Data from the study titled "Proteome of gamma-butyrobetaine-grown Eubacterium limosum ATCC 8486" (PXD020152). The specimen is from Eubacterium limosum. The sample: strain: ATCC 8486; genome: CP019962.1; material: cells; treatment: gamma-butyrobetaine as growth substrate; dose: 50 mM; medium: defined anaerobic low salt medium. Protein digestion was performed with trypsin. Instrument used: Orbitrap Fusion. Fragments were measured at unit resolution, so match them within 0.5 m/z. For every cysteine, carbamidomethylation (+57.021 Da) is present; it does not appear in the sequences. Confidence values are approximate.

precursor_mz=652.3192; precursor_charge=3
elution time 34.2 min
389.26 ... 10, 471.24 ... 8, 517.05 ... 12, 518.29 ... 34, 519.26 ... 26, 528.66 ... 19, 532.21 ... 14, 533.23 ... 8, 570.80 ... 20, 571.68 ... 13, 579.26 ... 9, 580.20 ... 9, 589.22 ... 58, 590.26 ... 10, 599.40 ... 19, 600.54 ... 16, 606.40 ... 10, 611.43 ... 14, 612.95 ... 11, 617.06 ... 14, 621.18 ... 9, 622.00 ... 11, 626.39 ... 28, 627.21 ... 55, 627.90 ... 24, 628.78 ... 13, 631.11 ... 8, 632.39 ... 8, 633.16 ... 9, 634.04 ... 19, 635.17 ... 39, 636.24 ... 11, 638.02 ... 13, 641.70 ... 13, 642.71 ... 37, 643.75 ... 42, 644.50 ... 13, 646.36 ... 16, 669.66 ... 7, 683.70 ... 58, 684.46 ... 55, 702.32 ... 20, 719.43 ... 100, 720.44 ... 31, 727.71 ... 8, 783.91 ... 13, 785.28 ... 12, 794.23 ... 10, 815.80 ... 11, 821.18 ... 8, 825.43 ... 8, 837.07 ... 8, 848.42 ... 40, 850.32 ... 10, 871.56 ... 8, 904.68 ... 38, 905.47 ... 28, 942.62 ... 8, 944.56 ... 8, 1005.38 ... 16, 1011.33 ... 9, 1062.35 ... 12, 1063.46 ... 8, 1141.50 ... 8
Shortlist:
* CPDPQAGVDAELLAEELK (fairly confident)
Modified residues: only the fixed ones; Monoisotopic mass: 1953.9354 Da; Bond coverage: 10 of 17; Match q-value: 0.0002; Precursor neutral mass: 1953.936 Da
Peak annotations: 389.26 y3; 518.29 y4; 570.80 b11^2+; 580.20 b5-H2O; 589.22 y5; 590.26 y5 M+1; 627.21 b12^2+; 643.75 y12^2+; 646.36 parent-H2O^3+; 683.70 b13^2+; 702.32 y6; 719.43 b14^2+; 783.91 b15^2+; 825.43 b8; 848.42 b16^2+; 904.68 b17^2+; 944.56 y8; 1011.33 b10